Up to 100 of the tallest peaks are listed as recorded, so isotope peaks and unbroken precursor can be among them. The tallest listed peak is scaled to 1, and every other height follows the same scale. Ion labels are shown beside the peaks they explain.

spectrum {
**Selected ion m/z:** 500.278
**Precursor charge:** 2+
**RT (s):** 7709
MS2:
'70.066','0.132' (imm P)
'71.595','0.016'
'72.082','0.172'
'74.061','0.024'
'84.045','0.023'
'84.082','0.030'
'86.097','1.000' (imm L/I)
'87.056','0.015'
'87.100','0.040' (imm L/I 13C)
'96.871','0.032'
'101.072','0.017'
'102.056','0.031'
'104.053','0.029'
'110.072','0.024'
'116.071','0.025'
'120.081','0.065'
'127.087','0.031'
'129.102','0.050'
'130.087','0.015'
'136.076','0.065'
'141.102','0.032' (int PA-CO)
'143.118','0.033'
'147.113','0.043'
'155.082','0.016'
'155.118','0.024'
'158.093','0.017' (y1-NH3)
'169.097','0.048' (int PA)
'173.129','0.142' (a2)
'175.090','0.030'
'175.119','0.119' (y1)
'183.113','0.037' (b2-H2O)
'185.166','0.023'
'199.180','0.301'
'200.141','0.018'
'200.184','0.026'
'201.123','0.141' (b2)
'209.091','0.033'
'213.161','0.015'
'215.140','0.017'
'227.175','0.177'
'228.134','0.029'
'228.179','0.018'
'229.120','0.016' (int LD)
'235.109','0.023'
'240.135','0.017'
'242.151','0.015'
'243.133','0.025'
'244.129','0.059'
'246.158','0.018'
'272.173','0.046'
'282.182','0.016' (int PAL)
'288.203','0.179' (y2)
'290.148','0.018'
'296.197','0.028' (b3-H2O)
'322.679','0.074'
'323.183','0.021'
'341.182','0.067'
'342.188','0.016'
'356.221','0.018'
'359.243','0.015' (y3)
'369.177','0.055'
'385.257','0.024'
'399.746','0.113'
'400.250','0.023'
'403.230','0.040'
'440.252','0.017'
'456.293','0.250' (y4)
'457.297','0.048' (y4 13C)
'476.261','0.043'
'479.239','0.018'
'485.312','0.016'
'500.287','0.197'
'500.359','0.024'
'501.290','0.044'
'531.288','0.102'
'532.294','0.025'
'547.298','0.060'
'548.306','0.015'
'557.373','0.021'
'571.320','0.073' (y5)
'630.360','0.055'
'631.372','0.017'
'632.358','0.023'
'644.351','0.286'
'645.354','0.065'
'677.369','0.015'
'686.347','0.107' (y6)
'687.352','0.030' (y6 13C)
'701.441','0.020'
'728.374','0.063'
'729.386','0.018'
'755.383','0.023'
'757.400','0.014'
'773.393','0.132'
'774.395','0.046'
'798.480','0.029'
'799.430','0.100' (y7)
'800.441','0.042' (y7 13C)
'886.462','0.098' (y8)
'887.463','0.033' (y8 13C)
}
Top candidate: LSLDDPALR (confidence 0.99)
Mods: none | Chemical formula: C43H74N12O15 | Theoretical neutral mass: 998.5397 Da | Bond coverage: 8 of 8 | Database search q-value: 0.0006 | Precursor neutral mass: 998.541 Da
Apparently also in the isolation window: LIEPAGFRP (2+, m/z 500.29): 116.071 is y1 | 227.175 is b2 | 272.173 is y2 | 356.221 is b3 | 476.261 is y4 | 547.298 is y5 | 644.351 is y6 | 773.393 is y7

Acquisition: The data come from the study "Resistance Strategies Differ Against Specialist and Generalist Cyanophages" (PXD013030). Digestion: trypsin. These are HCD spectra acquired on Q Exactive.